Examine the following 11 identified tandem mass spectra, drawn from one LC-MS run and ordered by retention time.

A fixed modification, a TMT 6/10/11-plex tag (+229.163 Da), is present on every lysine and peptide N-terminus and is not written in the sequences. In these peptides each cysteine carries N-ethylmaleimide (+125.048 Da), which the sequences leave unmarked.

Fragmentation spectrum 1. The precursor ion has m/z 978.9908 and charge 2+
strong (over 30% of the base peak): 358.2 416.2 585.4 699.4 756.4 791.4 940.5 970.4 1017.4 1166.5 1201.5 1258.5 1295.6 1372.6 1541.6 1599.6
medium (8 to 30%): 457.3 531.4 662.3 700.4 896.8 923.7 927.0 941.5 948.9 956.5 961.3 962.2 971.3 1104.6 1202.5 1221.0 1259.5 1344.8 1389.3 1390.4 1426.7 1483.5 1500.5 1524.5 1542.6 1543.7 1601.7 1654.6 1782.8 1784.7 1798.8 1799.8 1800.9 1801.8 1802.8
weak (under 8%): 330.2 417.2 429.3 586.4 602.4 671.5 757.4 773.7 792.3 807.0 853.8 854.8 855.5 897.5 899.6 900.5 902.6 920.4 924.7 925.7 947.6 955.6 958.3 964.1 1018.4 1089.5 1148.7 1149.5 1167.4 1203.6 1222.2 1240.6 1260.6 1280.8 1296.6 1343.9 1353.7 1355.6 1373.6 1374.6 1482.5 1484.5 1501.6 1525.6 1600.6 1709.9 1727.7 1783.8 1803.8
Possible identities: {"QVQNGPSPEEMDIQR": 0.99}
Mods: only the fixed ones | Error: +4.9 ppm | Cleavages seen: 14 of 14 | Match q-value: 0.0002 | Measured neutral mass: 1955.967 Da
Peak identities:
- a(1), 330.2
- b(1), 358.2
- y(3), 416.2
- y(3) iso1, 417.2
- a(2), 429.3
- b(2), 457.3
- y(4), 531.4
- b(3), 585.4
- b(3) iso1, 586.4
- y(5), 662.3
- a(4), 671.5
- b(4), 699.4
- b(4) iso1, 700.4
- b(5), 756.4
- b(5) iso1, 757.4
- y(6), 791.4
- y(6) iso1, 792.3
- y(7), 920.4
- b(7), 940.5
- b(7) iso1, 941.5
- p-H2O²⁺, 970.4
- y(8), 1017.4
- y(8) iso1, 1018.4
- y(9), 1104.6
- b(9)-NH3, 1149.5
- b(9), 1166.5
- b(9) iso1, 1167.4
- y(10), 1201.5
- y(10) iso1, 1202.5
- y(11)-H2O, 1240.6
- y(11), 1258.5
- y(11) iso1, 1259.5
- b(10), 1295.6
- b(10) iso1, 1296.6
- y(12)-NH3, 1355.6
- y(12), 1372.6
- y(12) iso1, 1373.6
- b(11), 1426.7
- y(13), 1500.5
- y(13) iso1, 1501.6
- b(12), 1541.6
- b(12) iso1, 1542.6
- y(14), 1599.6
- y(14) iso1, 1600.6
- b(13), 1654.6
- b(14), 1782.8
- b(14) iso1, 1783.8

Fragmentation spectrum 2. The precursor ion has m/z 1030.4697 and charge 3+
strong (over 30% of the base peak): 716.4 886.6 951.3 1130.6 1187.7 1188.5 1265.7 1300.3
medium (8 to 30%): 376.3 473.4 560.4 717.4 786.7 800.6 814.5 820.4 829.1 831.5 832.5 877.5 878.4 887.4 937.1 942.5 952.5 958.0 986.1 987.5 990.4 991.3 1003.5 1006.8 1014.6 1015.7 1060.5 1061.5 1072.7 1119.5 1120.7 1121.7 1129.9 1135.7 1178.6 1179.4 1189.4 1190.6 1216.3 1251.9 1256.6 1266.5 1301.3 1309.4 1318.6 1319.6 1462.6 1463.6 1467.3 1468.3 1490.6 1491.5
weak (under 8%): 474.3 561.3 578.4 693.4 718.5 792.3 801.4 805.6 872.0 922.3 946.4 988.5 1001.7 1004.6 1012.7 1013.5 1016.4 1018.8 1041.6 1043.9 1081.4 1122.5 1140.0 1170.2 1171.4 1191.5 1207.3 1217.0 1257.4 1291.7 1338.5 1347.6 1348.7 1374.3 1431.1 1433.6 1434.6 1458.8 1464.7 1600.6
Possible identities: {"NAYNQGLECDHGDEEGGDDGVSPK": 0.99}
Mods: only the fixed ones | Error: +4.9 ppm | Cleavages seen: 20 of 23 | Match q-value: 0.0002 | Measured neutral mass: 3088.387 Da
Peak identities:
- y(1), 376.3
- y(2), 473.4
- y(2) iso1, 474.3
- y(3), 560.4
- b(3), 578.4
- y(5), 716.4
- y(14)²⁺, 814.5
- b(12)²⁺, 829.1
- y(6), 831.5
- y(6) iso1, 832.5
- y(15)²⁺, 872.0
- b(13)-H2O²⁺ or b(6), 877.5
- b(13)²⁺, 886.6
- y(7), 946.4
- b(14)²⁺, 951.3
- y(16)²⁺, 986.1
- b(7), 990.4
- y(8), 1003.5
- y(8) iso1, 1004.6
- b(15)²⁺, 1015.7
- b(16)²⁺, 1043.9
- y(9), 1060.5
- y(9) iso1, 1061.5
- b(17)²⁺, 1072.7
- b(8), 1119.5
- b(18)²⁺, 1129.9
- y(19)²⁺, 1135.7
- b(19)-H2O²⁺, 1178.6
- b(19)²⁺, 1187.7
- b(20)²⁺, 1216.3
- y(21)²⁺ or b(21)-H2O²⁺, 1256.6
- b(21)²⁺, 1265.7
- y(11), 1318.6
- y(22)²⁺, 1338.5
- b(9), 1347.6
- b(9) iso1, 1348.7
- y(12), 1433.6
- b(10), 1462.6
- b(10) iso1, 1463.6
- y(13), 1490.6
- y(13) iso1, 1491.5

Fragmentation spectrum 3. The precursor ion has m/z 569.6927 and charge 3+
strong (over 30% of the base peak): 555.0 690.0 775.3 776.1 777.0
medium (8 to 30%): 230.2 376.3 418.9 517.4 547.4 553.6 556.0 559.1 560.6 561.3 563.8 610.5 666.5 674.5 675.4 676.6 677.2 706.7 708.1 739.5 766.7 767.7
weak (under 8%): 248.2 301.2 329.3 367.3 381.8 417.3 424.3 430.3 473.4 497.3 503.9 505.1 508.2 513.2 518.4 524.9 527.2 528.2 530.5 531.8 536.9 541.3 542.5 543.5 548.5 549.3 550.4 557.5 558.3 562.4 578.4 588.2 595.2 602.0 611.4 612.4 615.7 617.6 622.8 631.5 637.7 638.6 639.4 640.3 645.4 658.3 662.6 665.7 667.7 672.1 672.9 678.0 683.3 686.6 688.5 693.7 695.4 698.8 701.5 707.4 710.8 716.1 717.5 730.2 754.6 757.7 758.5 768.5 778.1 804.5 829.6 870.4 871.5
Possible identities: {"VTMLWNKK": 0.90}
Mods: only the fixed ones | Error: +2.4 ppm | Cleavages seen: 5 of 7 | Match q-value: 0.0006 | Measured neutral mass: 1706.056 Da
Peak identities:
- b(1), 329.3
- y(1), 376.3
- b(2), 430.3
- y(4)²⁺, 517.4
- b(3), 561.3
- p-H2O³⁺, 563.8
- b(7)²⁺, 666.5
- b(4), 674.5
- y(7)²⁺, 690.0

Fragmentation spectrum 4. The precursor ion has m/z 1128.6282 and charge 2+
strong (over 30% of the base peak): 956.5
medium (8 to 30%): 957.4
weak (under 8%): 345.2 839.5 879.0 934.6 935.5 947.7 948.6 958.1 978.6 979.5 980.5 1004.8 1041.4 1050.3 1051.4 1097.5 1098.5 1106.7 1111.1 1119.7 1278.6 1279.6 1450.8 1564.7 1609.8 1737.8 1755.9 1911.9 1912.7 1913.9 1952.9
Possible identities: {"DPHLNKDLAFTLEER": 0.99}
Mods: only the fixed ones | Error: +4.6 ppm | Cleavages seen: 5 of 14 | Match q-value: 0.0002 | Measured neutral mass: 2255.242 Da
Peak identities:
- y(14)²⁺, 956.5
- y(8), 978.6
- y(8) iso1, 979.5
- b(14)²⁺, 1041.4
- b(7), 1278.6
- b(7) iso1, 1279.6
- b(10), 1609.8
- y(14), 1911.9
- y(14) iso1, 1912.7
- b(13), 1952.9

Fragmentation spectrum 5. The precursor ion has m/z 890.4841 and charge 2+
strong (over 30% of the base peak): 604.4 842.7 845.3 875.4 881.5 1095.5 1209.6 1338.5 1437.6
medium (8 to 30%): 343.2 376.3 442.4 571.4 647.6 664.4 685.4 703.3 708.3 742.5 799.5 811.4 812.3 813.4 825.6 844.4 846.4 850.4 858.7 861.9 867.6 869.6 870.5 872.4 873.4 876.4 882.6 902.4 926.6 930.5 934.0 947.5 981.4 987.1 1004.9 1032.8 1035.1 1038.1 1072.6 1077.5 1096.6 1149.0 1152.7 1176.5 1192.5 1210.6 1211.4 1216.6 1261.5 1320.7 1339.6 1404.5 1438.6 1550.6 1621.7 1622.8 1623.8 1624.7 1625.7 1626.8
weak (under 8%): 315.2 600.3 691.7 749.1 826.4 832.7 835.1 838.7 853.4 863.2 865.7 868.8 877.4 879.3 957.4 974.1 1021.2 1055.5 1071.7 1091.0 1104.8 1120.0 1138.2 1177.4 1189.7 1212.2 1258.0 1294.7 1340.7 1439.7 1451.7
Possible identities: {"LVENGGMFVCK": 0.99}
Mods: only the fixed ones | Error: +4.0 ppm | Cleavages seen: 10 of 10 | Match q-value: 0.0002 | Measured neutral mass: 1778.954 Da
Peak identities:
- a(1), 315.2
- b(1), 343.2
- y(1), 376.3
- b(2), 442.4
- b(3), 571.4
- y(2), 604.4
- b(4), 685.4
- y(3), 703.3
- b(5), 742.5
- b(6), 799.5
- y(4), 850.4
- p-H2O²⁺, 881.5
- b(7), 930.5
- y(5), 981.4
- b(8), 1077.5
- y(7), 1095.5
- y(7) iso1, 1096.6
- b(9), 1176.5
- b(9) iso1, 1177.4
- y(8)-NH3, 1192.5
- y(8), 1209.6
- y(8) iso1, 1210.6
- y(9), 1338.5
- y(9) iso1, 1339.6
- b(10), 1404.5
- y(10), 1437.6
- y(10) iso1, 1438.6

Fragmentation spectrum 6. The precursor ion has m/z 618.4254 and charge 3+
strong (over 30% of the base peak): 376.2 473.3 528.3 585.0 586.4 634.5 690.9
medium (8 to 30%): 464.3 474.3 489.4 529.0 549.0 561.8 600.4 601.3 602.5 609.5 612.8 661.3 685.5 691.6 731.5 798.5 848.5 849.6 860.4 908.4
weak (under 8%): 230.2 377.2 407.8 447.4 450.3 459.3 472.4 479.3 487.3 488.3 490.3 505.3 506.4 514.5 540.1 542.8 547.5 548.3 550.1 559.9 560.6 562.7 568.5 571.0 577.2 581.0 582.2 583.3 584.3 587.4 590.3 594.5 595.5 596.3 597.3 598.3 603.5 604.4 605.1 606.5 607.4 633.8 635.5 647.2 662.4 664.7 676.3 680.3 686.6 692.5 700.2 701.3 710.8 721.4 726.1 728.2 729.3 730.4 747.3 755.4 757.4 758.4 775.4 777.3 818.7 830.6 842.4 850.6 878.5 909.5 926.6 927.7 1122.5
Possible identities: {"KGGLLQLVLPK": 0.99}
Mods: only the fixed ones | Error: +3.3 ppm | Cleavages seen: 6 of 10 | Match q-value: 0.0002 | Measured neutral mass: 1852.254 Da
Peak identities:
- y(1), 376.2
- y(1) iso1, 377.2
- b(5)²⁺ or y(6)²⁺, 464.3
- y(2), 473.3
- y(2) iso1, 474.3
- b(6)²⁺, 528.3
- b(7)²⁺, 585.0
- y(3), 586.4
- p-H2O³⁺, 612.8
- y(4), 685.5
- y(4) iso1, 686.6
- b(9)²⁺, 690.9
- y(5), 798.5
- y(6), 926.6
- b(5), 927.7

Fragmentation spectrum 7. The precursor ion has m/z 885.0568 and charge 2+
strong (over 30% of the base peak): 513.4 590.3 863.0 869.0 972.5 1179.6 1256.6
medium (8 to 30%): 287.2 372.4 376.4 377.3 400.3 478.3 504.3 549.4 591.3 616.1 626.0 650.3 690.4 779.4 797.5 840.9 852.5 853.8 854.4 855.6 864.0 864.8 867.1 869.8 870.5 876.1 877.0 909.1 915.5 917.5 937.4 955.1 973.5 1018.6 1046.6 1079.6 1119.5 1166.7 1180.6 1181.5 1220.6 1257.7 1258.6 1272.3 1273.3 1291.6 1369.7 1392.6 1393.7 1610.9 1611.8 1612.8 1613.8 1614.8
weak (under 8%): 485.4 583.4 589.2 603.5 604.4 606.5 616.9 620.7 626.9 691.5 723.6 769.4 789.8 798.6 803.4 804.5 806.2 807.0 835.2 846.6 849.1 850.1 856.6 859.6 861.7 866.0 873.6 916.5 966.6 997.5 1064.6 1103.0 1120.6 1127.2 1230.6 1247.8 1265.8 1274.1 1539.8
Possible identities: {"GIIPLENLSVQK": 0.99}
Mods: only the fixed ones | Error: +7.1 ppm | Cleavages seen: 10 of 11 | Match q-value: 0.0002 | Measured neutral mass: 1768.099 Da
Peak identities:
- b(1), 287.2
- a(2), 372.4
- y(1), 376.4
- b(2), 400.3
- a(3), 485.4
- y(2), 504.3
- b(3), 513.4
- y(3), 603.5
- y(4), 690.4
- y(4) iso1, 691.5
- b(5), 723.6
- y(5), 803.4
- b(6), 852.5
- p-H2O²⁺, 876.1
- y(6), 917.5
- b(7), 966.6
- y(7), 1046.6
- b(8), 1079.6
- b(9), 1166.7
- b(10)-H2O, 1247.8
- y(9), 1256.6
- y(9) iso1, 1257.7
- b(10), 1265.8
- y(10), 1369.7

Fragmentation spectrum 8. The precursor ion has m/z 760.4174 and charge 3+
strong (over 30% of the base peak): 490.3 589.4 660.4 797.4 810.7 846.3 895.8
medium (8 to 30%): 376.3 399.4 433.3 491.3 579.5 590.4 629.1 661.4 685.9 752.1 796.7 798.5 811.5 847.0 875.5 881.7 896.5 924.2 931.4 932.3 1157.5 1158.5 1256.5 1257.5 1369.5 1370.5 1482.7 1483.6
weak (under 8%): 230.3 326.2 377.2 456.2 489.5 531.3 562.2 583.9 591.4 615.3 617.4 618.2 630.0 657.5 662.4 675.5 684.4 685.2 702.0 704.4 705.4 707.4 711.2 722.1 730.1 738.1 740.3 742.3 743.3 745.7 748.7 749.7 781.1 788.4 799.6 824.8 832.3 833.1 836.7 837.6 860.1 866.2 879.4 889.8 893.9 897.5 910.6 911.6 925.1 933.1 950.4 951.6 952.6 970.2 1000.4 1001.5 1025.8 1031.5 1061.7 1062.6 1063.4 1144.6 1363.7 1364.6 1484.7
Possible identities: {"WDTCAPEVILHAVGGK": 0.99}
Mods: only the fixed ones | Error: +5.2 ppm | Cleavages seen: 11 of 15 | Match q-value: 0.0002 | Measured neutral mass: 2278.230 Da
Peak identities:
- y(1), 376.3
- y(1) iso1, 377.2
- y(6)²⁺, 399.4
- y(2), 433.3
- y(3), 490.3
- y(3) iso1, 491.3
- b(2), 531.3
- y(4), 589.4
- y(4) iso1, 590.4
- b(8)²⁺, 629.1
- y(5), 660.4
- y(5) iso1, 661.4
- y(6), 797.4
- y(6) iso1, 798.5
- b(11)²⁺, 810.7
- b(12)²⁺, 846.3
- b(13)²⁺, 895.8
- y(7), 910.6
- b(14)²⁺ or y(15)-NH3²⁺, 924.2
- b(5), 931.4
- b(5) iso1, 932.3
- b(15)²⁺, 952.6
- b(7), 1157.5
- b(8), 1256.5
- b(8) iso1, 1257.5
- b(9), 1369.5
- b(9) iso1, 1370.5
- b(10), 1482.7

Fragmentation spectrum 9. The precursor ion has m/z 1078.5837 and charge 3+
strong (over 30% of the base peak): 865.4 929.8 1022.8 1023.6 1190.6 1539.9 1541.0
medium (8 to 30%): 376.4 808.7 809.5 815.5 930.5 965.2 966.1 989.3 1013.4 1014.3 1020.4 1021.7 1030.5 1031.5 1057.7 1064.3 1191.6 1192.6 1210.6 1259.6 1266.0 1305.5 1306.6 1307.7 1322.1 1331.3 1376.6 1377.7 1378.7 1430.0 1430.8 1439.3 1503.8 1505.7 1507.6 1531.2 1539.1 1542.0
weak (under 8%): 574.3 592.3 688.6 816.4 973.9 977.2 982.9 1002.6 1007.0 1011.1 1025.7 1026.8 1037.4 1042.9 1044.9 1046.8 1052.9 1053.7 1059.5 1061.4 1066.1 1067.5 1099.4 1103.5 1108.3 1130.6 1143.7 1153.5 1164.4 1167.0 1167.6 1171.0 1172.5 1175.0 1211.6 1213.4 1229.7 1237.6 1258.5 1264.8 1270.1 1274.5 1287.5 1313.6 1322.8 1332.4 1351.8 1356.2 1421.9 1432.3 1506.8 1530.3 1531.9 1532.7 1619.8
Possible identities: {"ESQLQSQVEKLEADLGCSLSEK": 0.99}
Mods: only the fixed ones | Error: +5.8 ppm | Cleavages seen: 12 of 21 | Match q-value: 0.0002 | Measured neutral mass: 3232.729 Da
Peak identities:
- y(1), 376.4
- y(3), 592.3
- b(10)²⁺, 808.7
- b(5), 815.5
- b(11)²⁺, 865.4
- b(12)²⁺, 929.8
- y(20)³⁺, 930.5
- b(13)²⁺, 965.2
- y(6), 1020.4
- b(14)²⁺, 1022.8
- b(7), 1030.5
- y(7)-H2O, 1059.5
- y(8)-H2O, 1172.5
- y(8), 1190.6
- y(8) iso1, 1191.6
- y(17)²⁺, 1210.6
- b(9), 1258.5
- y(9), 1305.5
- y(10), 1376.6
- b(21)²⁺, 1430.0
- y(11), 1505.7
- y(11) iso1, 1506.8

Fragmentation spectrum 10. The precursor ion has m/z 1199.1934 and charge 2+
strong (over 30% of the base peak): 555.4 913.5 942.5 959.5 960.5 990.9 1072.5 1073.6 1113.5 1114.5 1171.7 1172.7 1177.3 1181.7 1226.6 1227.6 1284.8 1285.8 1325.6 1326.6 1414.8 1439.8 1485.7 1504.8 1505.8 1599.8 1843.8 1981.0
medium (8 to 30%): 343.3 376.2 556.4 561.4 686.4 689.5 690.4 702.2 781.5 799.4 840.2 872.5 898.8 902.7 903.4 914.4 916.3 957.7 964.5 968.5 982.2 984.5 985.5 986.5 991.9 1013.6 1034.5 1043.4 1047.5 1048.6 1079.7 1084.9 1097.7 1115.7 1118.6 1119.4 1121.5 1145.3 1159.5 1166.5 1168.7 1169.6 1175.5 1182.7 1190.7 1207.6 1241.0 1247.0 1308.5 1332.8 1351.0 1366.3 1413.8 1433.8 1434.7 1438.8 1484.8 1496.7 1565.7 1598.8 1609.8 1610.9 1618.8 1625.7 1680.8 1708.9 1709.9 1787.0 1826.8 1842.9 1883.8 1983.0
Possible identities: {"LPDMLNAEIVLGNVQNAK": 0.99}
Mods: only the fixed ones | Error: +9.1 ppm | Cleavages seen: 14 of 17 | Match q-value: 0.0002 | Measured neutral mass: 2396.372 Da
Peak identities:
- b(1), 343.3
- y(1), 376.2
- b(3), 555.4
- b(3) iso1, 556.4
- y(3), 561.4
- b(4), 686.4
- y(4), 689.5
- b(5), 799.4
- b(6), 913.5
- b(6) iso1, 914.4
- y(7)-NH3, 942.5
- y(7), 959.5
- y(7) iso1, 960.5
- b(7), 984.5
- y(8), 1072.5
- y(8) iso1, 1073.6
- b(8), 1113.5
- y(9), 1171.7
- y(9) iso1, 1172.7
- b(9), 1226.6
- b(9) iso1, 1227.6
- y(10), 1284.8
- y(10) iso1, 1285.8
- b(10), 1325.6
- b(10) iso1, 1326.6
- y(11), 1413.8
- b(11), 1438.8
- y(12), 1484.8
- y(13), 1598.8
- b(13), 1609.8
- b(13) iso1, 1610.9
- b(14), 1708.9
- b(14) iso1, 1709.9
- y(15), 1842.9

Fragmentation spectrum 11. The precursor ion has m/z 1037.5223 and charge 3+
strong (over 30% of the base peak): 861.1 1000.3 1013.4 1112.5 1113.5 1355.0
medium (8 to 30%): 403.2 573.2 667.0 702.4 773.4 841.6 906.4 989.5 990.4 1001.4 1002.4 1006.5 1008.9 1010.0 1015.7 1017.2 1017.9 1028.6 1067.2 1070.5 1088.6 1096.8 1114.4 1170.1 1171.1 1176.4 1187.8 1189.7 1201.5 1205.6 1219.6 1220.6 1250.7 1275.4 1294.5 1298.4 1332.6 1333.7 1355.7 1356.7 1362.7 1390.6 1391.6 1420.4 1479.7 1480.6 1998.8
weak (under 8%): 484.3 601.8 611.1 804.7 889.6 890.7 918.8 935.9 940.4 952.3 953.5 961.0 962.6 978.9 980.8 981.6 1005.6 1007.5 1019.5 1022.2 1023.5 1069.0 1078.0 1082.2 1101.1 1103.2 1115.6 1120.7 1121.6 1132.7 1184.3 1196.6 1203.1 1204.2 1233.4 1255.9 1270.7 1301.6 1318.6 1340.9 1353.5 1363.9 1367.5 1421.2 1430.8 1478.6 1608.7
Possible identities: {"DTEMGQQSLLFQIDYPEIAEGIMPR": 0.99}
Mods: only the fixed ones | Error: +4.7 ppm | Cleavages seen: 13 of 24 | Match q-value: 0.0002 | Measured neutral mass: 3109.545 Da
Peak identities:
- y(3), 403.2
- y(5), 573.2
- b(10)²⁺, 667.0
- y(6), 702.4
- y(7), 773.4
- b(13)²⁺, 861.1
- b(15)²⁺, 1000.3
- b(7), 1019.5
- y(10), 1112.5
- y(10) iso1, 1113.5
- b(9)-H2O, 1201.5
- y(21)²⁺, 1203.1
- b(19)²⁺, 1205.6
- b(9), 1219.6
- b(9) iso1, 1220.6
- b(21)²⁺, 1298.4
- b(10), 1332.6
- b(10) iso1, 1333.7
- b(22)²⁺, 1355.0
- y(12), 1390.6
- y(12) iso1, 1391.6
- b(23)²⁺, 1420.4
- b(11), 1479.7
- b(11) iso1, 1480.6
- b(15), 1998.8

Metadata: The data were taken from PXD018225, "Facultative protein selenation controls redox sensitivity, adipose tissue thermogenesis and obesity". The sample was sourced from Mus musculus. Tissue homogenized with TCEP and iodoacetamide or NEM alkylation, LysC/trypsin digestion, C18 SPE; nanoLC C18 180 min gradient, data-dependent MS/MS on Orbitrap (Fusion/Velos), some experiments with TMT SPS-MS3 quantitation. The peptides come from proteins digested with trypsin. Acquisition: CID on LTQ Orbitrap Velos. MS2 resolution: low (0.5 m/z tolerance).